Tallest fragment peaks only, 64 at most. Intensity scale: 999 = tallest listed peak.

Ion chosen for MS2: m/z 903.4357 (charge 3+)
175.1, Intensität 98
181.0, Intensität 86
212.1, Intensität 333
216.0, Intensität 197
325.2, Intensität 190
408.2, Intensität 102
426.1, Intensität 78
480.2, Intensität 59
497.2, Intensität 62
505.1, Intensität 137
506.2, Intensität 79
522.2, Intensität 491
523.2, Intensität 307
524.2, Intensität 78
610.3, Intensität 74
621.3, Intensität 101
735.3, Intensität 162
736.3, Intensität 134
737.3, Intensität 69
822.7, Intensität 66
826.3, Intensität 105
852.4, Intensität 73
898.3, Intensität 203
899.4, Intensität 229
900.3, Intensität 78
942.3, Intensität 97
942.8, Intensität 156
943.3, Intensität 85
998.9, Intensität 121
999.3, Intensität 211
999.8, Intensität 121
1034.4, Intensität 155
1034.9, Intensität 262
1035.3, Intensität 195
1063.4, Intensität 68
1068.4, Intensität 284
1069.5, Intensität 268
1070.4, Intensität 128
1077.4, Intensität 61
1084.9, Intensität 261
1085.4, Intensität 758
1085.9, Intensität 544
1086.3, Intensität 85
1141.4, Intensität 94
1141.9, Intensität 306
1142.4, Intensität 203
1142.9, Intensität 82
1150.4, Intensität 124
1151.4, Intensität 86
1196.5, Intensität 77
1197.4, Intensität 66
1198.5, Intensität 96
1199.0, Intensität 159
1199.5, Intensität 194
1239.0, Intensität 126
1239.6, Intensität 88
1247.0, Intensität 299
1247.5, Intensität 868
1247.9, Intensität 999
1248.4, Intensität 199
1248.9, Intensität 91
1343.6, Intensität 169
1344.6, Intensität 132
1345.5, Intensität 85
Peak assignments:
| m/z | ion |
|---|---|
| 175.1 | y1+ |
| 522.2 | y4+ |
| 621.3 | y5+ |
| 735.3 | y6+ |
| 898.3 | y7+ |
| 1068.4 | y9+ |
| 1196.5 | y10+ |
| 1343.6 | y11+ |
| 942.8 | y16++ |
| 999.3 | y17++ |
| 1034.9 | y18++ |
| 1085.4 | y19++ |
| 1141.9 | y20++ |
| 1199.0 | y21++ |
| 1247.5 | y22++ |
| 216.0 | b2+ |
| 1142.4 | b21++ |
| 408.2 | y3-NH3+ |
| 505.1 | y4-NH3+ |
| 1035.3 | b19-H2O++ |
| 1197.4 | y10+ 13C |
| 1344.6 | y11+ 13C |
Suggested sequence: SQPNITAINTSTDFQGLYNVPSYR plus a sodium ion in place of a proton (+21.982 Da), site not determined, 0.90
Protein: Photosystem II extrinsic protein O (Tery_3917, Q10XS5)
Position in protein: 155-178
Species: Trichodesmium erythraeum
Measured neutral mass: 2707.285 Da

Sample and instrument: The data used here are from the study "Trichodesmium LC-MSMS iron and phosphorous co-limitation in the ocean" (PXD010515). The sample comes from Trichodesmium erythraeum IMS101. The sample: strain: IMS101. The digesting enzyme was trypsin. MS used: Orbitrap Fusion. Expect fragment mass errors of up to 0.5 m/z.